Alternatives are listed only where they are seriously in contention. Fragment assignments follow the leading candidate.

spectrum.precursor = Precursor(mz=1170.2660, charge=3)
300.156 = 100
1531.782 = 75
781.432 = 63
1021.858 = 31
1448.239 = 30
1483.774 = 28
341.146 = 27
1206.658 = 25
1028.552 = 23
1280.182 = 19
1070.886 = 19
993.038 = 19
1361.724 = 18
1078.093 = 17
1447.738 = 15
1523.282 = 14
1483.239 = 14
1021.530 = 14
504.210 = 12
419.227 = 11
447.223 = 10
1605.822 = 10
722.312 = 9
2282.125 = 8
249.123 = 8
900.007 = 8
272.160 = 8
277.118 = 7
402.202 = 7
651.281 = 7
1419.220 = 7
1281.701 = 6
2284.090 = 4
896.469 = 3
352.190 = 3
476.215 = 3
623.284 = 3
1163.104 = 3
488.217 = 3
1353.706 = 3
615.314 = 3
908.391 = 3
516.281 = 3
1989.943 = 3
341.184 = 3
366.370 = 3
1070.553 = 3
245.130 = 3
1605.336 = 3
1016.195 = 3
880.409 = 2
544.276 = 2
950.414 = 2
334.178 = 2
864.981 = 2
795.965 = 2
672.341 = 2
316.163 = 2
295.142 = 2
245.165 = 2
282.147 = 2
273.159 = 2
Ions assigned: 781.432 [y6+] | 896.469 [y7+] | 795.965 [y13++] | 900.007 [y15++] | 993.038 [y17++] | 1028.552 [y18++] | 1078.093 [y19++] | 1206.658 [y21++] | 1280.182 [y22++] | 1361.724 [y23++] | 1419.220 [y24++] | 1447.738 [y25++] | 1483.239 [y26++] | 1531.782 [y27++] | 1605.336 [y28++] | 1070.553 [y28+++] | 300.156 [b3+] | 447.223 [b4+] | 544.276 [b5+] | 615.314 [b6+] | 672.341 [b7+] | 950.414 [b9+] | 1523.282 [y27-NH3++] | 282.147 [b3-H2O+] | 272.160 [a3+] | 419.227 [a4+] | 516.281 [a5+] | 245.130 [int FP] | 249.123 [int EF-CO] | 277.118 [int EF] | 316.163 [int FPA] | 341.146 [int PAGD] | 504.210 [int PAGDY] | 651.281 [int PAGDYF] | 1448.239 [y25++ isotope]
First choice: GLEFPAGDYFAWVAGEAHTVRPIKDHLINER
ID confidence: very high, 99%
Modifications: none | Calculated mass: 3507.7688 Da | Precursor error: +2.1 ppm | Bond coverage: 15 of 30 | Protein match: Iron-chelator utilization protein (MXAN_3639, Q1D697) | Protein positions: 216-246 | Taxon: Myxococcus xanthus | Order not fixed by the main ion series: G1-E3, A11-W12, G15-E16, A17-H18, T19-K24, H26-R31

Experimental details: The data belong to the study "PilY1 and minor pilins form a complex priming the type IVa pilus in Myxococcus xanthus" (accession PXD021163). Taxon: Myxococcus xanthus DK 1622. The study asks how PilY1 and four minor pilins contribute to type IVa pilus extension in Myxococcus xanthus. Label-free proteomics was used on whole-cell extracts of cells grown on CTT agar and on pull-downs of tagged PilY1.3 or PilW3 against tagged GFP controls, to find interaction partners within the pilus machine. Digestion of the proteins employed trypsin. MS/MS acquired on Q Exactive.